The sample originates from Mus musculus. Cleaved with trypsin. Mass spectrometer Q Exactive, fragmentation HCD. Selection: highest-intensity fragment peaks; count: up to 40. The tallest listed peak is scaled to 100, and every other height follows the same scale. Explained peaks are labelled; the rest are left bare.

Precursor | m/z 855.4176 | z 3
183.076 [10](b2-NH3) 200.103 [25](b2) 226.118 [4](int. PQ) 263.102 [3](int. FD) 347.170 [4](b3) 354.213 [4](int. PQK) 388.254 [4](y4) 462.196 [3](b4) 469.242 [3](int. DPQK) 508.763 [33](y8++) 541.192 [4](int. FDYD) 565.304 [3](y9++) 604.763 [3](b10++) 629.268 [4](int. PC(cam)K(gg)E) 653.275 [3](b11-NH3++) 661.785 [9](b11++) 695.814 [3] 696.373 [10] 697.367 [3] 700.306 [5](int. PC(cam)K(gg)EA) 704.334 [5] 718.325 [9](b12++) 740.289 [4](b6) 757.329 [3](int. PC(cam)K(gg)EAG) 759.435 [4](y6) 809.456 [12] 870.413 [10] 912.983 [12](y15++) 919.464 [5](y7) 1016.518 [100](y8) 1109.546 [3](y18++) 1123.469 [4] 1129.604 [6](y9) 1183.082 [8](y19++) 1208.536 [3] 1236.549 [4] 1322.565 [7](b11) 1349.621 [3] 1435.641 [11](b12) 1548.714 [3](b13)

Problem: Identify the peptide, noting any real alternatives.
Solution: AQFDYDPQKDNLIPC(cam)K(gg)EAGLK
ID confidence: confident, 99%

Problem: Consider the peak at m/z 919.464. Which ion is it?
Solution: The signal at m/z 919.464 corresponds to y7, namely the last 7 residues (CKEAGLK), charge 1+.

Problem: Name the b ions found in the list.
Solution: b2, b3, b4, b6, b10, b11, b12 and b13.